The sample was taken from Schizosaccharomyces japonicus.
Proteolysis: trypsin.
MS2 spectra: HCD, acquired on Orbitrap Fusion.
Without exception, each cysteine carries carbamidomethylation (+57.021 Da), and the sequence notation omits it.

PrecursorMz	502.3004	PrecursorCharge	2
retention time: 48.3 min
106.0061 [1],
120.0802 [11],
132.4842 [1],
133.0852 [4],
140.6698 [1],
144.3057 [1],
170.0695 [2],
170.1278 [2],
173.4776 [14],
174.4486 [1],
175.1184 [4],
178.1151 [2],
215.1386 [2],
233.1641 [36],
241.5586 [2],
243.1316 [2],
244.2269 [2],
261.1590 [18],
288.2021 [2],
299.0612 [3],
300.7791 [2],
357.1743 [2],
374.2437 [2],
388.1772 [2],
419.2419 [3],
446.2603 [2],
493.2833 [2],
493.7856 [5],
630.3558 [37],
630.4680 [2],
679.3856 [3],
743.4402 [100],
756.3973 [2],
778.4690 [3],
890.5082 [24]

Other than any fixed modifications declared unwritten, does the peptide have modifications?
None.

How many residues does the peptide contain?
Number of residues: 8.

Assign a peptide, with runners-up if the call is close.
LFLENVIR (99%)

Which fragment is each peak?
175.1184 y1, 288.2021 y2, 630.3558 y5, 743.4402 y6, 890.5082 y7, 261.1590 b2, 374.2437 b3, 233.1641 a2, 493.7856 precursor-NH3(2+), 215.1386 internal-LE-CO, 243.1316 internal-LE, 357.1743 internal-LEN, 120.0802 imm F

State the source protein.
Histone H4 (hhf3, B6JV96), residues 61 to 68.